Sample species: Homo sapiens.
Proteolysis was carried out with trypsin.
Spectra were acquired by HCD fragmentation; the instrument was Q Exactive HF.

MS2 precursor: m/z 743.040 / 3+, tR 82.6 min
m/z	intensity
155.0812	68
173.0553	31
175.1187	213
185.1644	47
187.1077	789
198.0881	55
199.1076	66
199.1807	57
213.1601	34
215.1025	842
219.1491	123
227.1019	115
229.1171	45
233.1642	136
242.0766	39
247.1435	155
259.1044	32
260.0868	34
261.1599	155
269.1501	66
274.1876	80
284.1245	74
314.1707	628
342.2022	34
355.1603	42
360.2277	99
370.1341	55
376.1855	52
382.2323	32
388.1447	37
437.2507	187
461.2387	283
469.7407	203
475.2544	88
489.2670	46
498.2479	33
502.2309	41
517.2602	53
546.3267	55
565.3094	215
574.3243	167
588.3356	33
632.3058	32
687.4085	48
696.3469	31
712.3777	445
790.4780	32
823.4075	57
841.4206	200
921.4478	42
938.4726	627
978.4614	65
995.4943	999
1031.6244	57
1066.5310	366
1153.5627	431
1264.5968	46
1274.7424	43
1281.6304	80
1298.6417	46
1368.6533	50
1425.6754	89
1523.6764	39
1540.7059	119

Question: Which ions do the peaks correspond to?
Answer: 175.1187 = y1, 274.1876 = y2, 437.2507 = y3, 565.3094 = y4, 712.3777 = y5, 841.4206 = y6, 938.4726 = y7, 469.7407 = y7²⁺, 995.4943 = y8, 498.2479 = y8²⁺, 1066.5310 = y9, 1153.5627 = y10, 1281.6304 = y11, 1368.6533 = y12, 1425.6754 = y13, 1540.7059 = y14, 215.1025 = b2, 314.1707 = b3, 461.2387 = b4, 574.3243 = b5, 687.4085 = b6, 823.4075 = y6-H2O, 921.4478 = y7-NH3, 978.4614 = y8-NH3, 1264.5968 = y11-NH3, 632.3058 = y11-H2O²⁺, 1523.6764 = y14-NH3, 187.1077 = a2, 546.3267 = a5, 155.0812 = GP internal, 173.0553 = DG internal, 199.1076 = PE-CO internal, 219.1491 = VF-CO internal, 227.1019 = PE internal, 229.1171 = ID internal, 233.1642 = FL-CO internal, 242.0766 = DGS-H2O internal, 247.1435 = VF internal, 260.0868 = DGS internal, 261.1599 = FL internal, 284.1245 = GPE internal, 342.2022 = LID internal, 355.1603 = AGPE internal, 360.2277 = VFL internal, 388.1447 = DGSQ internal, 489.2670 = FLID internal, 502.2309 = PEFQ internal

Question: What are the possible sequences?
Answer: DVVFLIDGSQSAGPEFQYVR - 99%

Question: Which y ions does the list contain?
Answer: y1, y2, y3, y4, y5, y6, y7, y8, y9, y10, y11, y12, y13 and y14.

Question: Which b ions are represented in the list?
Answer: b2, b3, b4, b5 and b6.

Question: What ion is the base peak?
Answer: Ion y8 is the peak at m/z 995.4943: the last 8 residues (GPEFQYVR), charge 1+.